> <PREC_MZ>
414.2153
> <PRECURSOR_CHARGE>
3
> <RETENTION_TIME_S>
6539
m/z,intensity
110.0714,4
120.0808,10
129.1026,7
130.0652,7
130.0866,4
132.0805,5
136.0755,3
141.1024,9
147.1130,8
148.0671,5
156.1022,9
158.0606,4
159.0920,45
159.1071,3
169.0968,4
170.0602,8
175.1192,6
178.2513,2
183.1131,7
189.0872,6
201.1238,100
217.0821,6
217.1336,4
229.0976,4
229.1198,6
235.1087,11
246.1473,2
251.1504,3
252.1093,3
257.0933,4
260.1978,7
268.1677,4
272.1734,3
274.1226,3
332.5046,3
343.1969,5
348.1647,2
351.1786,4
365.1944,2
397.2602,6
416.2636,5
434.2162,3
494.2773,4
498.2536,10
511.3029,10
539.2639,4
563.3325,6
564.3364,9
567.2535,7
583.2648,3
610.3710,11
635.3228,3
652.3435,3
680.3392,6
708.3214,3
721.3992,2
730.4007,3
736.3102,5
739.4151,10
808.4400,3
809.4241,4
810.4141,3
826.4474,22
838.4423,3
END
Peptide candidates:
1. DIWSEVNHLK	0.99
Molecular formula: C56H85N15O17; Theoretical neutral mass: 1239.6248 Da; Precursor error: -0.6 ppm; Bonds covered: 8 of 9; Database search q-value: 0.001; Residues whose order the peaks leave open: D1-I2
Peak identities: 201.1238 (a2+) | 159.0920 (imm(W)) | 826.4474 (y7+) | 610.3710 (y5+) | 511.3029 (y4+) | 498.2536 (y8-NH3++) | 739.4151 (y6+) | 147.1130 (y1+) | 260.1978 (y2+) | 129.1026 (y1-H2O+) | 189.0872 (internal-SE-CO) | 217.0821 (internal-SE) | 397.2602 (y3+) | 229.1198 (b2+) | 351.1786 (internal-VNH) | 130.0866 (y1-NH3+) | 494.2773 (y4-NH3+) | 110.0714 (imm(H)) | 809.4241 (y7-NH3+) | 251.1504 (internal-HL) | 252.1093 (internal-NH) | 808.4400 (y7-H2O+) | 274.1226 (internal-WS) | 365.1944 (internal-NHL) | 721.3992 (y6-H2O+)

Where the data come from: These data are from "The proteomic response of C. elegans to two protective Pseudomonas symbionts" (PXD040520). The sample originates from Caenorhabditis elegans. The sample: material: whole body; genotype: wild type; treatment: Escherichia coli OP50 (control); time: 12 h post L4 (young adult); medium: peptone-free medium plates. The protease used was trypsin. Mass spectrometer: Orbitrap Fusion Lumos. Fragmentation method: HCD.